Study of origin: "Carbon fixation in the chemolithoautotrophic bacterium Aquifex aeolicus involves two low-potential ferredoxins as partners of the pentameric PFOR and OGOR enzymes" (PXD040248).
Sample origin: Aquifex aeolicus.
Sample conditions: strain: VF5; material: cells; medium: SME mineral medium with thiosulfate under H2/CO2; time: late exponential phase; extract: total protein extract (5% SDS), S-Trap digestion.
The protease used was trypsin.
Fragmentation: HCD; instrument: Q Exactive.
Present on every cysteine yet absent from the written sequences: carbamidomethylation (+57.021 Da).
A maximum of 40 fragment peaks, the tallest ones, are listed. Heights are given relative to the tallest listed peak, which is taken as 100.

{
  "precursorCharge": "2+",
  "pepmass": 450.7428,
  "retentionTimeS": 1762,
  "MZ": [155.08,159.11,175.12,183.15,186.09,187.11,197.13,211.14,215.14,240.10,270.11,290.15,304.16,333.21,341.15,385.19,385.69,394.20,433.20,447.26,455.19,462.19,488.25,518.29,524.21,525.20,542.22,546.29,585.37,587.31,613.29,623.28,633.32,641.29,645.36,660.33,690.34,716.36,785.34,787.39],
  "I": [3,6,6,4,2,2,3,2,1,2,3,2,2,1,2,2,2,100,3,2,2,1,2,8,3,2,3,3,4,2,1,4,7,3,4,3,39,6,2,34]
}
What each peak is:
- 155.08: int(PG)
- 159.11: int(SV-CO)
- 183.15: a2
- 186.09: int(AN)
- 187.11: int(SV)
- 211.14: b2
- 270.11: int(PGD)
- 333.21: y3
- 341.15: int(PGDA)
- 385.19: y8-H2O^2
- 385.69: y8-NH3^2
- 394.20: y8^2
- 447.26: y4
- 455.19: int(PGDAN)
- 518.29: y5
- 542.22: int(PGDANS)
- 633.32: y6
- 690.34: y7
- 787.39: y8
Candidate: IPGDANSVK
Estimated probability: 99%
Modified residues: none | Monoisotopic mass: 899.4712 Da | Precursor mass error: -0.2 ppm | Intensity explained: 79% | Cleavages seen: 6 of 8 | From protein: Flavocytochrome C sulfide dehydrogenase (dhsU, O66598) | Protein positions: 328-336 | Taxon: Aquifex aeolicus | Cleavage: one end was not made by the enzyme | Order taken from the database: S7-K9